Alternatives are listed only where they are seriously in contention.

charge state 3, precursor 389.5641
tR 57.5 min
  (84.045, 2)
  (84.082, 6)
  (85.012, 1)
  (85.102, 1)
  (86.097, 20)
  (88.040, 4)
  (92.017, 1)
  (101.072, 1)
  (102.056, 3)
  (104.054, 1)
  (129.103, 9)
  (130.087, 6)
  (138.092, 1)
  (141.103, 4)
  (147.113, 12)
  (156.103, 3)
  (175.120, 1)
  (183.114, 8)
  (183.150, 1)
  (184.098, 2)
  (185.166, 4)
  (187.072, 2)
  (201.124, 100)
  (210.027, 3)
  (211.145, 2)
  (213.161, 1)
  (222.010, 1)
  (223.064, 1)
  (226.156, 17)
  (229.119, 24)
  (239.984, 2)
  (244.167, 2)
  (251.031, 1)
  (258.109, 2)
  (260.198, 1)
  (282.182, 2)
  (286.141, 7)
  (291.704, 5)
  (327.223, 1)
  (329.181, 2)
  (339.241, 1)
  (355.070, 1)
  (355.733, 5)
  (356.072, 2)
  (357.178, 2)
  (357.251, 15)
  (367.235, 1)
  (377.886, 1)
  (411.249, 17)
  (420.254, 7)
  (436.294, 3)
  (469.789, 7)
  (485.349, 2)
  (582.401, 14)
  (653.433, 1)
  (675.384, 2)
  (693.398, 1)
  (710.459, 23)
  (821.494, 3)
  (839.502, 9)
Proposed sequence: DLVEGAPKPIK
Match probability: 99%
Close rivals: none in contention
Modifications: none
Elemental formula: C53H91N13O16
Theoretical neutral mass: 1165.6707 Da
Explained intensity: 87%
Bond coverage: 9 of 10
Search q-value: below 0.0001
Neutral mass: 1165.670 Da
Order not fixed by the main ion series: D1-L2
Fragment ions:
mz,ion
84.045,immonium E-H2O
84.082,immonium K-NH3
86.097,immonium L/I
88.040,a1
102.056,immonium E
129.103,y1-H2O
130.087,y1-NH3
147.113,y1
183.150,internal-PI-CO
185.166,internal-LV-CO
187.072,internal-EG
201.124,a2
211.145,internal-PI
213.161,internal-LV
226.156,internal-PK
229.119,b2
258.109,internal-EGA
260.198,y2
286.141,internal-VEG
291.704,y5++
327.223,y6++
339.241,y3-H2O
355.733,y7++
357.178,internal-VEGA
357.251,y3
411.249,y8-H2O++
420.254,y8++
436.294,internal-PKPI
469.789,y9++
485.349,y4
582.401,y5
653.433,y6
710.459,y7
821.494,y8-H2O
839.502,y8

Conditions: The proteins had been digested by trypsin. Which instrument? Q Exactive.